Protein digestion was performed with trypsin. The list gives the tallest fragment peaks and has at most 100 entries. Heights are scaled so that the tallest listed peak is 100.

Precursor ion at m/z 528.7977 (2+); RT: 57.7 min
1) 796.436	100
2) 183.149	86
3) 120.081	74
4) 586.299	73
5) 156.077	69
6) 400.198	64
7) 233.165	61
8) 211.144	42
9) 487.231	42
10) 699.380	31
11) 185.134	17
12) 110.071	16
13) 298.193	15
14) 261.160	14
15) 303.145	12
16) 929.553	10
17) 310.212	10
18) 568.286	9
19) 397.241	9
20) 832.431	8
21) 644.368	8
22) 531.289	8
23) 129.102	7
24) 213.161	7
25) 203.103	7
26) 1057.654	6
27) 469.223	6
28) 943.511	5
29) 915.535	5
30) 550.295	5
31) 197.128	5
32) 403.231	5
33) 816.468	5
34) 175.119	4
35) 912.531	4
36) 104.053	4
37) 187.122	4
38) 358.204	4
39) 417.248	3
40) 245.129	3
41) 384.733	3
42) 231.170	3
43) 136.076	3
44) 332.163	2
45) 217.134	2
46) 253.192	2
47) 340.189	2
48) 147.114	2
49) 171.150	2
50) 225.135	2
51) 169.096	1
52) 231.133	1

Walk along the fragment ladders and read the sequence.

The neutral mass calculated from the precursor m/z 528.7977 and charge 2+ is 1055.581 Da.

From the C-terminus, the y series, with water plus one proton (19.018) as its origin:
y1 156.077: +137.059 = H
y2 303.145: +147.068 = F
y3 400.198: +97.053 = P
y4 487.231: +87.033 = S
y5 586.299: +99.068 = V
y6 699.380: +113.081 = L/I
y7 796.436: +97.056 = P
Between the last y ion and the whole peptide (MH+): 260.15 = a gap that may be F + L/I (this step gives no order)

That gives [gap 260.15]PLVSPFH; these steps do not settle the rest. I and L are not distinguished.

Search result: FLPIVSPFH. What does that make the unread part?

260.15: FL, 260.152 by calculation
Total: 1055.580 Da calculated, 1055.581 Da from the precursor.

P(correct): 0.99
Fragment ions: 110.071 = imm(H); 120.081 = imm(F); 156.077 = y1; 183.149 = int. LP-CO; 211.144 = int. LP; 213.161 = int. IV; 217.134 = int. PF-CO; 233.165 = a2; 245.129 = int. PF; 261.160 = b2; 303.145 = y2; 310.212 = int. PIV; 332.163 = int. SPF; 400.198 = y3; 469.223 = y4-H2O; 487.231 = y4; 568.286 = y5-H2O; 586.299 = y5; 699.380 = y6; 796.436 = y7